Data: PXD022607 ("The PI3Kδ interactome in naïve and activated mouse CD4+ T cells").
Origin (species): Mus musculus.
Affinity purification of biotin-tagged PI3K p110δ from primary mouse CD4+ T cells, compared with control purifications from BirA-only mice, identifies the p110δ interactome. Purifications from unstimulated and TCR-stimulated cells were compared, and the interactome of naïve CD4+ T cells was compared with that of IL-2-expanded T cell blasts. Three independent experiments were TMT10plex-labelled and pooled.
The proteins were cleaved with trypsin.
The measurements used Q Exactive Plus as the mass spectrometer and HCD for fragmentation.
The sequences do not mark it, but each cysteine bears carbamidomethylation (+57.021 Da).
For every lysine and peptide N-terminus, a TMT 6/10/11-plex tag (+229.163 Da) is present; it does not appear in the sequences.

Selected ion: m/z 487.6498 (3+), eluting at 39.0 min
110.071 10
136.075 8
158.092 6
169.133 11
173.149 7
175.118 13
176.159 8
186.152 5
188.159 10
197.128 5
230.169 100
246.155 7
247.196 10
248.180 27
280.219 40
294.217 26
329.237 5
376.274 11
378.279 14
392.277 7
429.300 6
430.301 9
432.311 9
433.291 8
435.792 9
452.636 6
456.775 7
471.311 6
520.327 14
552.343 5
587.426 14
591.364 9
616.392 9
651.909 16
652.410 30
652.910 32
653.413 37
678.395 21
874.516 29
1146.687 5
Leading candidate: KPVSASGK
Probability correct: 0.99
Chemical formula: C57[13C]12H120N13[15N]3O17
Calculated mass: 1459.9331 Da
Precursor error: -3.8 ppm
Backbone bonds with an ion: 6 of 7
Source protein: Nonsense-mediated mRNA decay factor SMG5 (Smg5, Q6ZPY2)
Organism: Mus musculus
Observed mass: 1459.928 Da
Annotated peaks: tag ion at 230.169; y7 at 874.516; b1²⁺ at 294.217; y5 at 678.395; y3 at 520.327; b1 at 587.426; y1 at 376.274; b4²⁺ at 435.792; y4 at 591.364; y2 at 433.291; b3²⁺ at 392.277; b5²⁺ at 471.311